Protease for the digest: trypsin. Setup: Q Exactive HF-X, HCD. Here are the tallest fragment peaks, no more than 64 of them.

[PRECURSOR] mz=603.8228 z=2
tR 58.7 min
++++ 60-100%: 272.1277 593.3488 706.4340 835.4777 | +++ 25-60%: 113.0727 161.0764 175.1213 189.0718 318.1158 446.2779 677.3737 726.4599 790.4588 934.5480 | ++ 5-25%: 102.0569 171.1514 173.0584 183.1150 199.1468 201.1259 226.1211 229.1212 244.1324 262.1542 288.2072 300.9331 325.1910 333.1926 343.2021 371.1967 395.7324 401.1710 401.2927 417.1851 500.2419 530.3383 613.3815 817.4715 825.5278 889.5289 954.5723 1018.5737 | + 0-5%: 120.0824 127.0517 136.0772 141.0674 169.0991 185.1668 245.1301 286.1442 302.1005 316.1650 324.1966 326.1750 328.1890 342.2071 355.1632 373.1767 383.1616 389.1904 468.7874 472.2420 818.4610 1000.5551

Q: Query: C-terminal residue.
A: R, arginine.

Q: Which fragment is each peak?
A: {"175.1213": "y1 +R", "288.2072": "y2 +I", "401.2927": "y3 +L", "530.3383": "y4 +E", "677.3737": "y5 +M(ox)", "790.4588": "y6 +L", "395.7324": "y6^2", "889.5289": "y7 +V", "1018.5737": "y8 +E", "189.0718": "b2 +GM", "318.1158": "b3 +E", "417.1851": "b4 +V", "726.4599": "y6-64", "825.5278": "y7-64", "954.5723": "y8-64", "1000.5551": "y8-18", "161.0764": "a2", "389.1904": "a4", "324.1966": "int(EVL-18)", "342.2071": "int(EVL)", "102.0569": "immonium E"}

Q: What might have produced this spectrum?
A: GMEVLM(ox)ELIR (confidence 0.99)
Probably mixed in: GDVVEIFLASR (2+), giving b2 173.0584, y2 262.1542, b3 272.1277, y3 333.1926, b4 371.1967, y4 446.2779, b5 500.2419, y5 593.3488, y6 706.4340, y7 835.4777, y8 934.5480